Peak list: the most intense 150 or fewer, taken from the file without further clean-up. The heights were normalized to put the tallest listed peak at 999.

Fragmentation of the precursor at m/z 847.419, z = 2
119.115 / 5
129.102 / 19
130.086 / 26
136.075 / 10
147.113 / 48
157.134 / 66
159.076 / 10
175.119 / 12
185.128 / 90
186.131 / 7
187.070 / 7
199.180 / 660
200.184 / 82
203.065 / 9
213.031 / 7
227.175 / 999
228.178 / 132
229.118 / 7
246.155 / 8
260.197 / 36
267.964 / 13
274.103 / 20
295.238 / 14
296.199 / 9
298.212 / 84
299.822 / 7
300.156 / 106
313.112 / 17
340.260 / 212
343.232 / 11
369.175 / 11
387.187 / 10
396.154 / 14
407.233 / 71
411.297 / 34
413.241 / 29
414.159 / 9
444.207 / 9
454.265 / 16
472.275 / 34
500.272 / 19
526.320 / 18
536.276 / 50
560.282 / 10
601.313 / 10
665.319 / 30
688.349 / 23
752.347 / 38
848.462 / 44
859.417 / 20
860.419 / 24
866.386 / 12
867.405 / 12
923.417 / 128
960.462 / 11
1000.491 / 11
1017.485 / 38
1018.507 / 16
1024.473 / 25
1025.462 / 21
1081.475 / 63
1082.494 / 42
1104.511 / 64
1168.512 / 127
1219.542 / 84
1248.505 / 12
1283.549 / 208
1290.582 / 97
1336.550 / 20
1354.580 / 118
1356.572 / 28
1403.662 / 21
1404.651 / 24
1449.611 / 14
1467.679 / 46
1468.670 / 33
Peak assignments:
- y1, 147.113
- y2, 260.197
- y3, 407.233
- y4, 536.276
- y5, 665.319
- y6, 752.347
- y7, 866.386
- y8, 923.417
- y9, 1024.473
- y10, 1081.475
- y11, 1168.512
- y12, 1283.549
- y13, 1354.580
- y14, 1467.679
- b2, 227.175
- b3, 340.260
- b4, 411.297
- b5, 526.320
- y1-H2O, 129.102
- y1-NH3, 130.086
- y3-CH4SO, 343.232
- y4-CH4SO, 472.275
- y6-CH4SO, 688.349
- y8-CH4SO, 859.417
- y9-CH4SO, 960.462
- y10-CH4SO, 1017.485
- y11-CH4SO, 1104.511
- y12-CH4SO, 1219.542
- y13-CH4SO, 1290.582
- y14-CH4SO, 1403.662
- a2, 199.180
- int LA-CO, 157.134
- int GT, 159.076
- int LA, 185.128
- int AD, 187.070
- int DS, 203.065
- int ADS, 274.103
- int LLA, 298.212
- int LAD, 300.156
- int LADS, 387.187
- int LLAD, 413.241
- int LA isotope, 186.131
- a2 isotope, 200.184
- b2 isotope, 228.178
- y14 isotope, 1468.670
Best match: ILLADSGTGNSEEM[Oxidation]LK, 0.99
Mods: oxidation on M14
Formula: C70H120N18O28S
Intensity explained: 90%
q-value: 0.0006
Residues the ladder does not order: none

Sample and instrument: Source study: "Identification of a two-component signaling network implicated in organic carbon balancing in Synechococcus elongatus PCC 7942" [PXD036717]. The origin of the sample is Synechococcus elongatus PCC 7942 = FACHB-805. Conditions of this sample: strain: PCC 7942; material: cells; genotype: sucrose export strain (CscB-SPS); extract: streptavidin-enriched biotinylated proteins; comparison: RpaA-APEX2 bait versus parent strain without fusion. Cleavage enzyme: trypsin. Measurements were performed with Q Exactive as the instrument. Processing: isotope clusters collapsed and converted to charge 1; other peaks left as measured.